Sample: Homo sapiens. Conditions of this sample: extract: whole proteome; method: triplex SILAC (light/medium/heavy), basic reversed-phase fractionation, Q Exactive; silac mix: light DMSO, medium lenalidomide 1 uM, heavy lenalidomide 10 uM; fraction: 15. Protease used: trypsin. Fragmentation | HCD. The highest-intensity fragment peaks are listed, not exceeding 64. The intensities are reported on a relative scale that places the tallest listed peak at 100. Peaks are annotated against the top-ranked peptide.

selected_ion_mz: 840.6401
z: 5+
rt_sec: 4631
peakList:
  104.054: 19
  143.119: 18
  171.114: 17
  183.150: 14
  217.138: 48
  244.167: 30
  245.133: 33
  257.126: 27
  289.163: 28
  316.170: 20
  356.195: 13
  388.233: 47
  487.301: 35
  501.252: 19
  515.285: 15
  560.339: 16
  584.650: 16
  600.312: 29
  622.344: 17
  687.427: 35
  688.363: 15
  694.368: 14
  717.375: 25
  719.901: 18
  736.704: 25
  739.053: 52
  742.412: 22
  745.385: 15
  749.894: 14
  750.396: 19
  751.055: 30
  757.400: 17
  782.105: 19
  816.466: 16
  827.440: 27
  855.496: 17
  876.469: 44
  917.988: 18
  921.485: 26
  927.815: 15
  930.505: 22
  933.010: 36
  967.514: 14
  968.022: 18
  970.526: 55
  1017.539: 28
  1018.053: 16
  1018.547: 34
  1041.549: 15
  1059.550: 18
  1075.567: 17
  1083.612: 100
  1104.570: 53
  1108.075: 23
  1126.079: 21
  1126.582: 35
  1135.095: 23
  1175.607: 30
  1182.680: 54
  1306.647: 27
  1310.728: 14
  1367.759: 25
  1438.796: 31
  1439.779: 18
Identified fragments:
m/z 1104.570: y10
m/z 388.233: y3
m/z 876.469: b15^2
m/z 933.010: b16^2
m/z 687.427: y6
m/z 1126.582: b20-NH3^2
m/z 487.301: y4
m/z 1018.547: y9 isotope
m/z 1175.607: y11
m/z 289.163: y2
m/z 1017.539: y9
m/z 1306.647: y12
m/z 1135.095: b20^2
m/z 930.505: y8
m/z 1126.079: b20-H2O^2
m/z 316.170: int. IMA
m/z 750.396: b12^2 isotope
m/z 104.054: M immonium
m/z 968.022: b17-NH3^2
m/z 622.344: b16^3
m/z 1075.567: b19-H2O^2
m/z 816.466: y7
m/z 584.650: b15^3
m/z 694.368: b18^3
m/z 749.894: b12^2
Sequences that fit:
1) KRVETSEHFRIDGPVISESTPIAETIMASSNESLVVNR (0.90)
Modified residues: none
Theoretical neutral mass: 4198.1328 Da
Source protein: Lamina-associated polypeptide 2, isoforms beta/gamma (TMPO, P42167)
Protein's organism: Homo sapiens
Residues whose order the peaks leave open: K1-D12, G13-V15, S17-E18, S19-T20, P21-I26, S33-L34, N37-R38